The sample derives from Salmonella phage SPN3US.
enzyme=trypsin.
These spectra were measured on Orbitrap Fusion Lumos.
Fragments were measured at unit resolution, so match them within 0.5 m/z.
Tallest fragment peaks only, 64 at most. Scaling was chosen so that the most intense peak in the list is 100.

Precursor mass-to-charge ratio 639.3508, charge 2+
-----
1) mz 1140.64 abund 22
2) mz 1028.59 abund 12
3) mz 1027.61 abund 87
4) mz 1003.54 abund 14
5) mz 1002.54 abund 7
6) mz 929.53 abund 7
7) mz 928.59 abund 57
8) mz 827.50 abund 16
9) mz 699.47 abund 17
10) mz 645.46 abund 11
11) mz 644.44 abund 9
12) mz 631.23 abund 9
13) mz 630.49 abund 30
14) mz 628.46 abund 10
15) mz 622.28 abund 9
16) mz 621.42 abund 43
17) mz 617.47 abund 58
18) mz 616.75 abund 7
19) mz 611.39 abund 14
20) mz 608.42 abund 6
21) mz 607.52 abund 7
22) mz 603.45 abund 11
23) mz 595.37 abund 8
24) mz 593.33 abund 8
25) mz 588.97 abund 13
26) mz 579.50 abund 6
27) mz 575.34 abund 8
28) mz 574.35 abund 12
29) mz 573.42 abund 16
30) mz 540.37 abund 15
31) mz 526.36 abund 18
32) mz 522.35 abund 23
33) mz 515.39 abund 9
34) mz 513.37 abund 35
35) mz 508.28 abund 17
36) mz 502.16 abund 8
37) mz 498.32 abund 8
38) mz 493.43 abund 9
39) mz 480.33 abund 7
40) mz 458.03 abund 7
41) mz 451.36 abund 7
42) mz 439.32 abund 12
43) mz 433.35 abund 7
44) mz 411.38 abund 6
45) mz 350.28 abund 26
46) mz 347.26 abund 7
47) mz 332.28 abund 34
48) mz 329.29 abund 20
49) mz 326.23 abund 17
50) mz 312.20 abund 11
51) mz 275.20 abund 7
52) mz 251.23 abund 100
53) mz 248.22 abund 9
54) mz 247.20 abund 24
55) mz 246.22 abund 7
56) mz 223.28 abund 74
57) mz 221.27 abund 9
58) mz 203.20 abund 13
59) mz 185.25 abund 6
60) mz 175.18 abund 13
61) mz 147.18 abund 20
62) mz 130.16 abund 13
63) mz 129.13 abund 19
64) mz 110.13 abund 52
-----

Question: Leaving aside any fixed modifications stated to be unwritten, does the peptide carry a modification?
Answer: None.

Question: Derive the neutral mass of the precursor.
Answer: 1276.687 Da, the result of (m/z minus 1.00728) times 2.

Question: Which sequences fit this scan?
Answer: HLVTQADALPGR
Match probability: 0.99

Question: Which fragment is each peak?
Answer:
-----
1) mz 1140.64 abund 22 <y11>
2) mz 1028.59 abund 12 <unassigned>
3) mz 1027.61 abund 87 <y10>
4) mz 1003.54 abund 14 <unassigned>
5) mz 1002.54 abund 7 <unassigned>
6) mz 929.53 abund 7 <y9 13C>
7) mz 928.59 abund 57 <y9>
8) mz 827.50 abund 16 <y8>
9) mz 699.47 abund 17 <y7>
10) mz 645.46 abund 11 <unassigned>
11) mz 644.44 abund 9 <unassigned>
12) mz 631.23 abund 9 <unassigned>
13) mz 630.49 abund 30 <precursor-H2O(2+)>
14) mz 628.46 abund 10 <y6>
15) mz 622.28 abund 9 <unassigned>
16) mz 621.42 abund 43 <unassigned>
17) mz 617.47 abund 58 <unassigned>
18) mz 616.75 abund 7 <unassigned>
19) mz 611.39 abund 14 <y6-NH3>
20) mz 608.42 abund 6 <unassigned>
21) mz 607.52 abund 7 <unassigned>
22) mz 603.45 abund 11 <unassigned>
23) mz 595.37 abund 8 <unassigned>
24) mz 593.33 abund 8 <unassigned>
25) mz 588.97 abund 13 <unassigned>
26) mz 579.50 abund 6 <b5>
27) mz 575.34 abund 8 <unassigned>
28) mz 574.35 abund 12 <unassigned>
29) mz 573.42 abund 16 <unassigned>
30) mz 540.37 abund 15 <unassigned>
31) mz 526.36 abund 18 <unassigned>
32) mz 522.35 abund 23 <unassigned>
33) mz 515.39 abund 9 <unassigned>
34) mz 513.37 abund 35 <y5>
35) mz 508.28 abund 17 <unassigned>
36) mz 502.16 abund 8 <unassigned>
37) mz 498.32 abund 8 <unassigned>
38) mz 493.43 abund 9 <unassigned>
39) mz 480.33 abund 7 <unassigned>
40) mz 458.03 abund 7 <unassigned>
41) mz 451.36 abund 7 <b4>
42) mz 439.32 abund 12 <unassigned>
43) mz 433.35 abund 7 <b4-H2O>
44) mz 411.38 abund 6 <unassigned>
45) mz 350.28 abund 26 <b3>
46) mz 347.26 abund 7 <unassigned>
47) mz 332.28 abund 34 <b3-H2O>
48) mz 329.29 abund 20 <y3>
49) mz 326.23 abund 17 <unassigned>
50) mz 312.20 abund 11 <y3-NH3>
51) mz 275.20 abund 7 <unassigned>
52) mz 251.23 abund 100 <b2>
53) mz 248.22 abund 9 <unassigned>
54) mz 247.20 abund 24 <unassigned>
55) mz 246.22 abund 7 <unassigned>
56) mz 223.28 abund 74 <a2>
57) mz 221.27 abund 9 <unassigned>
58) mz 203.20 abund 13 <unassigned>
59) mz 185.25 abund 6 <unassigned>
60) mz 175.18 abund 13 <y1>
61) mz 147.18 abund 20 <unassigned>
62) mz 130.16 abund 13 <unassigned>
63) mz 129.13 abund 19 <unassigned>
64) mz 110.13 abund 52 <unassigned>
-----